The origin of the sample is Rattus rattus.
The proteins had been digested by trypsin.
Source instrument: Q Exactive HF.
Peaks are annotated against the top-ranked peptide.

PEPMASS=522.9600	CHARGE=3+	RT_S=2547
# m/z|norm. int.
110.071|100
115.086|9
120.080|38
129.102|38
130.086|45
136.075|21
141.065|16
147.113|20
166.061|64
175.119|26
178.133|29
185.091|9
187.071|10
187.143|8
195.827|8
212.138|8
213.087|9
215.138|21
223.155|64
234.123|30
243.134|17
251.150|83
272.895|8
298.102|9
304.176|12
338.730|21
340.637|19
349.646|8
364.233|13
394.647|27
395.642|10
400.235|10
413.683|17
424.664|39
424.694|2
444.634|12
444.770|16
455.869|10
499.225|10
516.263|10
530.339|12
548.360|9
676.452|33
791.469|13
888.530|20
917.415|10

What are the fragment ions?
imm. H = 110.071, imm. F = 120.080, y1-H2O = 129.102, y1-NH3 = 130.086, y1 = 147.113, int. PD-CO = 185.091, int. EG = 187.071, y3++ = 187.143, int. PD = 213.087, int. IE-CO = 215.138, a2 = 223.155, int. IE = 243.134, b2 = 251.150, int. FR = 304.176, y5++ = 338.730, b3 = 364.233, y7++ = 444.770, y5 = 676.452, y6 = 791.469, y7 = 888.530

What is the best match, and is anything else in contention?
IHIEGEPDFRLIK (prob. 99%)

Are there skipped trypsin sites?
1 left uncut: after R10.

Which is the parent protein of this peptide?
Periostin (Postn, A0A8I6AHK0, Rattus norvegicus), residues 705 to 717 (shared; other genes: 1).

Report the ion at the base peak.
m/z 110.071, ion imm. H, the immonium ion of histidine.

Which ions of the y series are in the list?
y1, y3, y5, y6 and y7.